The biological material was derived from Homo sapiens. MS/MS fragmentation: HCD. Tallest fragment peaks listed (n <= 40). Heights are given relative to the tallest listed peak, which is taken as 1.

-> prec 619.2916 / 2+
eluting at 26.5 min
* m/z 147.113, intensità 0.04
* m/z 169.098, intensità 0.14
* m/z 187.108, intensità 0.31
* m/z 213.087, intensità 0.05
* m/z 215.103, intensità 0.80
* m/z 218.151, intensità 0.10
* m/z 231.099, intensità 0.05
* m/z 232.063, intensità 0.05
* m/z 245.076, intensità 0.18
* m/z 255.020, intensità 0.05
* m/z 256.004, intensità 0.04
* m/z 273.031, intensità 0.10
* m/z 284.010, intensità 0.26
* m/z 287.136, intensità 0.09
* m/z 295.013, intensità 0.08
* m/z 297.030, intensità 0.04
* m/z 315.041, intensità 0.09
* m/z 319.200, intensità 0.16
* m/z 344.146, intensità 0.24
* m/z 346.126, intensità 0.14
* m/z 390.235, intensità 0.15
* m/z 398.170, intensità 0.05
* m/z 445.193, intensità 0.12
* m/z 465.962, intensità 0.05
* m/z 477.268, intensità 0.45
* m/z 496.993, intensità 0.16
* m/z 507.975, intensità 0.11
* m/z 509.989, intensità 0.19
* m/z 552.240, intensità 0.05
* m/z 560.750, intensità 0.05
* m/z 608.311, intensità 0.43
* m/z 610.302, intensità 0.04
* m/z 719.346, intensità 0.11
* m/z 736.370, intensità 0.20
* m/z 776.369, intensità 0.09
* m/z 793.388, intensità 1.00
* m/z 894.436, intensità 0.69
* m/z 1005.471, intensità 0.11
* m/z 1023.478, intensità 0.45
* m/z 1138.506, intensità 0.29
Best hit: VDETGQMSATAK
Probability correct: 99%
Modified residues: none
Cleavages seen: 11 of 11
Species: Homo sapiens
Explained peaks: 147.113 (y1); 187.108 (a2); 213.087 (internal ET-H2O); 215.103 (b2); 218.151 (y2); 231.099 (internal ET); 245.076 (internal DE); 287.136 (internal TGQ); 319.200 (y3); 344.146 (b3); 346.126 (internal DET); 390.235 (y4); 445.193 (b4); 477.268 (y5); 560.750 (y11-H2O^2); 608.311 (y6); 719.346 (y7-NH3); 736.370 (y7); 776.369 (y8-NH3); 793.388 (y8); 894.436 (y9); 1005.471 (y10-H2O); 1023.478 (y10); 1138.506 (y11)